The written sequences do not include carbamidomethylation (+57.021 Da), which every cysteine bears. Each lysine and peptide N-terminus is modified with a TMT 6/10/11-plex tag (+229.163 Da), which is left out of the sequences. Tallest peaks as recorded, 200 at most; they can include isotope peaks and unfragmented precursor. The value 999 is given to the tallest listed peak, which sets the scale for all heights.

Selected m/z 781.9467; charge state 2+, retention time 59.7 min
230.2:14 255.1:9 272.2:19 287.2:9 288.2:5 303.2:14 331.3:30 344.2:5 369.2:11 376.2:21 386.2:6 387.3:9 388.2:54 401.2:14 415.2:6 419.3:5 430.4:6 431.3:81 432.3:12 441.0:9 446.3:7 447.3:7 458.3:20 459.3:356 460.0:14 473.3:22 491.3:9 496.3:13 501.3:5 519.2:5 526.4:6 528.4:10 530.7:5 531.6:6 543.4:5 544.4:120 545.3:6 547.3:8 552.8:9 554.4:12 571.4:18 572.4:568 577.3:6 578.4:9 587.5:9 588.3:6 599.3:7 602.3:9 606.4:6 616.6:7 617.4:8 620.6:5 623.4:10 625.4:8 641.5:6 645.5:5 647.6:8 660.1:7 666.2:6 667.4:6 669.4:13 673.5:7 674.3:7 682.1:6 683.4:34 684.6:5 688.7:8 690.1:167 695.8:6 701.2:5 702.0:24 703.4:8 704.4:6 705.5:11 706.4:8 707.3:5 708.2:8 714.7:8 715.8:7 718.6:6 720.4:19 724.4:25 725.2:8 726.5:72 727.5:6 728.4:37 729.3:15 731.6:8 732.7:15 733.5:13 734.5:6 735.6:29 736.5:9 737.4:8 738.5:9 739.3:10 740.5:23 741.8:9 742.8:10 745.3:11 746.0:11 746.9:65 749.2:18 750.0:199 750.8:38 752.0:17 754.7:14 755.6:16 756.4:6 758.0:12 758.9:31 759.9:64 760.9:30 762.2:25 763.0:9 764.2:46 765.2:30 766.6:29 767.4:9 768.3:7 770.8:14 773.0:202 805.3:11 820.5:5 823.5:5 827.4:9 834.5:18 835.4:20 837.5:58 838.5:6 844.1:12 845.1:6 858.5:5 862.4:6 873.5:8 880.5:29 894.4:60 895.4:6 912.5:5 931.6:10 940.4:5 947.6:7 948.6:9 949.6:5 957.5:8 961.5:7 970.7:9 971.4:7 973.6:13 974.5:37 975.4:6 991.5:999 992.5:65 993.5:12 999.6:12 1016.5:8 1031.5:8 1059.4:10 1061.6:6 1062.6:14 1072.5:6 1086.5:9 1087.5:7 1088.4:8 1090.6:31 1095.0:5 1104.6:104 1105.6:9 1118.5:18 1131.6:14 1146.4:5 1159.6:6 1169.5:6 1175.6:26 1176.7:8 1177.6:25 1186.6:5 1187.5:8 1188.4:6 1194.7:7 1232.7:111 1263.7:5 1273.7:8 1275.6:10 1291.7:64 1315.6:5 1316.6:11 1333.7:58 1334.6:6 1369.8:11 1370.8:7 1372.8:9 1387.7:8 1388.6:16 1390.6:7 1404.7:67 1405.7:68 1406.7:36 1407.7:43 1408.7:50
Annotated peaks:
473.3	y4
683.4	y6
740.5	y7
837.5	y8
894.4	y9
991.5	y10
1104.6	y11
1175.6	y12
1232.7	y13
331.3	b1
388.2	b2
459.3	b3
572.4	b4
726.5	b6
880.5	b8
1090.6	b10
1177.6	b11
1291.7	b12
974.5	y10-NH3
431.3	a3
544.4	a4
773.0	precursor-H2O(2+)
727.5	b6 isotope
838.5	y8 isotope
895.4	y9 isotope
975.4	y10-NH3 isotope
992.5	y10 isotope
1105.6	y11 isotope
1176.7	y12 isotope
Hits:
#1 TGALPGPGPLSNPR	99%
PTMs: only the fixed ones | Calculated mass: 1561.8779 Da | Intensity explained: 56% | Bonds covered: 11 of 13 | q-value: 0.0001 | Observed mass: 1561.879 Da | Order taken from the database: P9-L10, P13-R14

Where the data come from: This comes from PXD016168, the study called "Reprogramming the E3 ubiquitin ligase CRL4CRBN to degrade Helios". The sample was sourced from Homo sapiens. Enzymatic digestion was performed using trypsin. Spectra were acquired by CID fragmentation; the instrument was Orbitrap Fusion Lumos. The fragment scans are low resolution (about ±0.5 m/z).